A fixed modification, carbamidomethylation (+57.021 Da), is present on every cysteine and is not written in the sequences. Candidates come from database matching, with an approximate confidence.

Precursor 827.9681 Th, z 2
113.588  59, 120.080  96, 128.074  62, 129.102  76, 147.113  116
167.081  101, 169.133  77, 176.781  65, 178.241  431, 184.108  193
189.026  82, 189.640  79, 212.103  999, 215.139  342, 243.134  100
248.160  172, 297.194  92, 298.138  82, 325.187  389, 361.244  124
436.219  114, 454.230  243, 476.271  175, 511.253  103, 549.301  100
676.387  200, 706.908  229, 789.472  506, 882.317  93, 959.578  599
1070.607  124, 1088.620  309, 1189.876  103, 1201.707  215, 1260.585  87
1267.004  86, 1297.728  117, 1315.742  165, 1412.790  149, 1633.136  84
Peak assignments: y1 = 147.113 | y2 = 248.160 | y3 = 361.244 | y4 = 476.271 | y6 = 676.387 | y7 = 789.472 | y9 = 959.578 | y10 = 1088.620 | y11 = 1201.707 | y12 = 1315.742 | y13 = 1412.790 | y13 2+ = 706.908 | b2 = 243.134 | b4 = 454.230 | y1-H2O = 129.102 | y10-H2O = 1070.607 | y12-H2O = 1297.728 | b4-H2O = 436.219 | b5-H2O = 549.301 | a2 = 215.139 | internal PN-CO = 184.108 | internal PN = 212.103 | internal LPN = 325.187 | internal PNLEG = 511.253
Sequences that fit:
1. ELPNLEGILTVDLTK, probability 99%
Molecular formula: C74H127N17O25
Mass error: +1.7 ppm
Share of listed intensity explained: 78%
Bond coverage: 11 of 14
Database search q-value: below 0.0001
Measured neutral mass: 1653.922 Da

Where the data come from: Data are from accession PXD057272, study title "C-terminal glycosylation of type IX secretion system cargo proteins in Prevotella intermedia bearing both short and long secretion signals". Species: Prevotella intermedia ATCC 25611 = DSM 20706. The sample: strain: ATCC 25611; medium: brain-heart infusion and tryptic soy broth with hemin, vitamin K and cysteine; time: 24 h growth. For digestion, trypsin was used. Which instrument? Orbitrap Fusion Lumos.